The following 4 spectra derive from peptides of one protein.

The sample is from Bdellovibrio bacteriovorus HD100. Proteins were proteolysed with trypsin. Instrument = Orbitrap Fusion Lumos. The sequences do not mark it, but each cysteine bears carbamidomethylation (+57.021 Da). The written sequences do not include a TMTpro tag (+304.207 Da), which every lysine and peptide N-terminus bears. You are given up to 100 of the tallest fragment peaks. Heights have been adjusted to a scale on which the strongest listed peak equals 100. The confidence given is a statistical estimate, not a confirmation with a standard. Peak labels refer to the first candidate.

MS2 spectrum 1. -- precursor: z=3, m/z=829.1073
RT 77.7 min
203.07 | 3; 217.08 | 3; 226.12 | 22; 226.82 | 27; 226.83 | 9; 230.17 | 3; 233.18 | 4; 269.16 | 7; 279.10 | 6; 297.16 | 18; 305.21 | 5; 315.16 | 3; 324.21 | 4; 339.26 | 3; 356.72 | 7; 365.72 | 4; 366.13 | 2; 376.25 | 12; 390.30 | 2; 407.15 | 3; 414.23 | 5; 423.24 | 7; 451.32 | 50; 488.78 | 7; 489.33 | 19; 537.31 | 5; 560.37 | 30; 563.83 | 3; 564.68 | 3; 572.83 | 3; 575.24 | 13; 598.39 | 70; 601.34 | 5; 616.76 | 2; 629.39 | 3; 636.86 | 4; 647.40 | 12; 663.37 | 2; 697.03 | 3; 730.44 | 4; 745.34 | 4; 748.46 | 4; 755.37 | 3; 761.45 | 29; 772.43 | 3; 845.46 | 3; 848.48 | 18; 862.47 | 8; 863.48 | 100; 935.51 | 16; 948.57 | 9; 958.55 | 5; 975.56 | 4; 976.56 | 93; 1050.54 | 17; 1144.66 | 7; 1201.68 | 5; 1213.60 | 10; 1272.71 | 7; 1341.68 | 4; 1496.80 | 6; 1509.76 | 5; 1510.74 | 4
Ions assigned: 203.07: internal DS, 217.08: internal TD, 226.12: internal PAG, 279.10: internal YD, 297.16: internal PAGA, 305.21: whole tag, 366.13: internal YDS, 376.25: b1, 407.15: internal GAYD, 451.32: y1, 489.33: b2, 560.37: b3, 575.24: internal PAGAYD, 598.39: y2, 629.39: b4-18, 647.40: b4, 730.44: b5-18, 748.46: b5, 755.37: y11^2, 761.45: y3, 845.46: b6-18, 848.48: y4, 863.48: b6, 935.51: y5, 948.57: a7, 958.55: b7-18, 976.56: b7, 1050.54: y6, 1144.66: b9, 1201.68: b10, 1213.60: y7, 1272.71: b11, 1509.76: y11
Match: ALASTDLPAGAYDSSYFK
Match confidence: secure
Alternatives: none found

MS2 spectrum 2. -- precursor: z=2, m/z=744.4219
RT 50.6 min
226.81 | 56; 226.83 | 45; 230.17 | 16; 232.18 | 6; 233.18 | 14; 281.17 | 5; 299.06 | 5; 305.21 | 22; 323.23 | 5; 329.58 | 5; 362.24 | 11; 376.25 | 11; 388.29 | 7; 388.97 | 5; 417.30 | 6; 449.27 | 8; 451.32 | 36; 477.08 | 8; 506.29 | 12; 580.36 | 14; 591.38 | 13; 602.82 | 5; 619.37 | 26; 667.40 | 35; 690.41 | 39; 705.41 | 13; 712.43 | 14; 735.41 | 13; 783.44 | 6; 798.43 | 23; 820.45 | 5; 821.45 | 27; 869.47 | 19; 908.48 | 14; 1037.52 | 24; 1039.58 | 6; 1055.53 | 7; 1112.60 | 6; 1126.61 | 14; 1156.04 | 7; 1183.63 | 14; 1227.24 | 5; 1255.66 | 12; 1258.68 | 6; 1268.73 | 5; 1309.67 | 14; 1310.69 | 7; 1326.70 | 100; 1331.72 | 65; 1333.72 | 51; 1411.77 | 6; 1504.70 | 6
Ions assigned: 305.21: whole tag, 362.24: b1, 449.27: b2, 451.32: y1, 506.29: b3, 580.36: y2, 591.38: a4, 619.37: b4, 667.40: y3, 690.41: b5, 735.41: parent-18^2, 798.43: y4, 821.45: b6, 869.47: y5, 908.48: b7, 1037.52: b8, 1039.58: y7, 1126.61: y8
Match: GSGLAMSEK
Match confidence: secure
Alternatives: none found

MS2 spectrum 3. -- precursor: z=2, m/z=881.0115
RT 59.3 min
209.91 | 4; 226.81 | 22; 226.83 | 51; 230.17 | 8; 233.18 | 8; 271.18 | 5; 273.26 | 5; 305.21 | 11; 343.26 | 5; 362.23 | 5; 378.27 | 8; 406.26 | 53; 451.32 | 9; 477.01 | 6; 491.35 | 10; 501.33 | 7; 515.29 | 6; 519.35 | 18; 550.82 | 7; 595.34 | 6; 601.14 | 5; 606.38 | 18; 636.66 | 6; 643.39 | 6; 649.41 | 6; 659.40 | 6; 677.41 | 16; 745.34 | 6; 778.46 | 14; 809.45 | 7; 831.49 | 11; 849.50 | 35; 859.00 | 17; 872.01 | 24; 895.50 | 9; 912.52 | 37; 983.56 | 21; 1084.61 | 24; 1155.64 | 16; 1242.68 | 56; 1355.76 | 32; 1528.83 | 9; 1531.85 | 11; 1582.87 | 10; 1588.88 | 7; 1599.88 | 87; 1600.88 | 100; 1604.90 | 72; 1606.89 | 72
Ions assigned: 271.18: y2-17, 305.21: whole tag, 378.27: a1, 406.26: b1, 491.35: a2, 501.33: b2-18, 519.35: b2, 606.38: b3, 659.40: b4-18, 677.41: b4, 778.46: b5, 831.49: b6-18, 849.50: b6, 872.01: parent-18^2, 895.50: y9-17, 912.52: y9, 983.56: y10, 1084.61: y11, 1155.64: y12, 1242.68: y13, 1355.76: y14
Match: TISATAPTAAGQVLR
Match confidence: secure
Alternatives: none found

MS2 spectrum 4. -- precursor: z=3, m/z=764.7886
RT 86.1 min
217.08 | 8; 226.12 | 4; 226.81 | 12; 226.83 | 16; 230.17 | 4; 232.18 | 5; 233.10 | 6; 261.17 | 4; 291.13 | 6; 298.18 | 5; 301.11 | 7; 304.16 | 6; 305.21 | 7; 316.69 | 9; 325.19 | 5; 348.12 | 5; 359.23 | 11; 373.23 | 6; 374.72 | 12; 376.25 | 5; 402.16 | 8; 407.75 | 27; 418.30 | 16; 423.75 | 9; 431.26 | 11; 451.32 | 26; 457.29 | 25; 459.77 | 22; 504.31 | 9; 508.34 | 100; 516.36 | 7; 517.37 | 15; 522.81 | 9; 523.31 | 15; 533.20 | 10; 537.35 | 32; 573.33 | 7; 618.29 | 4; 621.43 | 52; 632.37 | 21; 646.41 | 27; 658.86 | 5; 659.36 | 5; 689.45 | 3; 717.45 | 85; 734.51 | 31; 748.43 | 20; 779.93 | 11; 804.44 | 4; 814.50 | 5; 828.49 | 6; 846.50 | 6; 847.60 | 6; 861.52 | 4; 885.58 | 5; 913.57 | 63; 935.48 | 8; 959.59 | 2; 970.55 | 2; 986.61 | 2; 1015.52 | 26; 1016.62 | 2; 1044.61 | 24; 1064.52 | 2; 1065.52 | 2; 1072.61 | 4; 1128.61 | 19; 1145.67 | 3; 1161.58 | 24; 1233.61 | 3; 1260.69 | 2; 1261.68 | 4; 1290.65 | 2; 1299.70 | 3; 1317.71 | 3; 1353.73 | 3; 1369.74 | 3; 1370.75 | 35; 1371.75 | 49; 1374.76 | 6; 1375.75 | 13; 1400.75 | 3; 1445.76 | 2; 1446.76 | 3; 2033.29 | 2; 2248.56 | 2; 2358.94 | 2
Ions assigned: 217.08: internal TD, 233.10: internal MT, 301.11: internal DGQ, 305.21: whole tag, 348.12: internal MTD, 402.16: internal TDGQ, 418.30: b1, 451.32: y1, 508.34: y2, 517.37: b2, 621.43: y3, 646.41: b3, 689.45: a4, 717.45: b4, 734.51: y4, 814.50: b5, 847.60: y5, 885.58: a6, 913.57: b6, 1044.61: b7, 1260.69: b9, 1299.70: b10-18, 1317.71: b10, 1445.76: b11, 1446.76: b11 isotope
Match: IVEAPVMTDGQLLIGK
Match confidence: secure
Alternatives: none found
Apparently also in the isolation window: AQQLTLTAPEMTALVGGMR, 3+, precursor 764.75. Ions: 504.31: b2, 632.37: b3, 804.44: y8, 846.50: b5, 935.48: y9, 959.59: b6, 1064.52: y10, 1161.58: y11

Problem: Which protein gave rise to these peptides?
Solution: Cell wall surface anchor family protein (Bd0704, Q6MPY4).

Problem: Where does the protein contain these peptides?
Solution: IVEAPVMTDGQLLIGK (433-448), TISATAPTAAGQVLR (570-584), ALASTDLPAGAYDSSYFK (677-694), GSGLAMSEK (1109-1117).

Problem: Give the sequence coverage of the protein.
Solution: Coverage 4% (58/1365 residues).